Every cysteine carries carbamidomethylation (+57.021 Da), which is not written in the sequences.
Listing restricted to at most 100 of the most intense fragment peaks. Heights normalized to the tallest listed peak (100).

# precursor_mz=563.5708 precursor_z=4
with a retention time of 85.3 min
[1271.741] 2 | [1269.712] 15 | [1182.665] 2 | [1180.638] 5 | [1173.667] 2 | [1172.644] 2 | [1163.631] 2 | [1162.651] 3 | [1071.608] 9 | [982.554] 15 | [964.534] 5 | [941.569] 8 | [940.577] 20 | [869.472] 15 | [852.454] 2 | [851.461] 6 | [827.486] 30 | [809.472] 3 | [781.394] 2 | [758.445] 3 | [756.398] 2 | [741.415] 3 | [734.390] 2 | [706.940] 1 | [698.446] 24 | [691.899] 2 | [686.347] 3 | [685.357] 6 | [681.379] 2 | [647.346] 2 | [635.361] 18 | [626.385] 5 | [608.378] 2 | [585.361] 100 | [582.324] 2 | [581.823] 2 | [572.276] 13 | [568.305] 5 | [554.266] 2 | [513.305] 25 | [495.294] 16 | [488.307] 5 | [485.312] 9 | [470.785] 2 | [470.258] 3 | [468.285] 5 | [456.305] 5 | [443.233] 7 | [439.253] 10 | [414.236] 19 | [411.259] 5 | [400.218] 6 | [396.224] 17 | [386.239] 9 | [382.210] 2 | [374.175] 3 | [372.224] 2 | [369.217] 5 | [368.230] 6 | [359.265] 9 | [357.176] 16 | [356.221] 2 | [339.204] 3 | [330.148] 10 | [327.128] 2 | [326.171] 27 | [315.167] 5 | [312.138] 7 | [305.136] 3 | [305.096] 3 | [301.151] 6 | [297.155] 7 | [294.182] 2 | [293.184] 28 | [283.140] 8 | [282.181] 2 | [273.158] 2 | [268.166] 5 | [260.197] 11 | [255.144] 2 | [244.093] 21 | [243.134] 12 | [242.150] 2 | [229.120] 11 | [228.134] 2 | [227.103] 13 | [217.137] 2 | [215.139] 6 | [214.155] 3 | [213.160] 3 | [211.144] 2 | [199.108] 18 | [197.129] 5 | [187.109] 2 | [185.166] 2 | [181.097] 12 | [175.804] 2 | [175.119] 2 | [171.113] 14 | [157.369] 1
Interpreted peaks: {"b2": 171.113, "int PT-H2O": 181.097, "int VL-CO": 185.166, "int SV": 187.109, "int PT": 199.108, "int LP": 211.144, "int VL": 213.160, "int QL-CO": 214.155, "int LE-CO": 215.139, "int PE": 227.103, "b3": 228.134, "int LD": 229.120, "int QL": 242.150, "int LE": 243.134, "int DQ": 244.093, "y2": 260.197, "y5++": 293.184, "b4-H2O": 297.155, "int GGSV": 301.151, "int PTM-H2O": 312.138, "b4": 315.167, "int PEV": 326.171, "int PTM": 330.148, "int QLP": 339.204, "int LEI": 356.221, "int LDQ": 357.176, "y3": 359.265, "int MLE": 374.175, "a5": 386.239, "b5-H2O": 396.224, "b5": 414.236, "int IPEV": 439.253, "int LPTM": 443.233, "int LDQL": 470.258, "y8++": 470.785, "y4": 488.307, "b6-H2O": 495.294, "b6": 513.305, "int PTMLE": 572.276, "y5": 585.361, "b7-H2O": 608.378, "b7": 626.385, "y11++": 635.361, "int PTMLEI": 685.357, "y12++": 691.899, "y6": 698.446, "b8": 741.415, "y7-H2O": 809.472, "y7": 827.486, "b9-H2O": 851.461, "b9-NH3": 852.454, "b9": 869.472, "y8": 940.577, "b10-H2O": 964.534, "b10": 982.554, "y9": 1071.608, "b12-H2O": 1162.651, "b12-NH3": 1163.631, "y10": 1172.644, "b12": 1180.638, "y11": 1269.712}
Assignment: LGGSVVLDQLPTMLEIPEVIK (secure, 99%)
Explained intensity: 85%
Bonds covered: 18 of 20
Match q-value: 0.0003
Protein's organism: Psylliodes chrysocephalus
Precursor neutral mass: 2250.254 Da

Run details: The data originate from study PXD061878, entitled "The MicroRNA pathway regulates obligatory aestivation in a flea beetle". Taxon: Psylliodes chrysocephalus. Conditions of this sample: material: whole body, adult females (pool of 4). The protein sample was treated with trypsin for digestion. MS/MS on Q Exactive, fragmentation by HCD.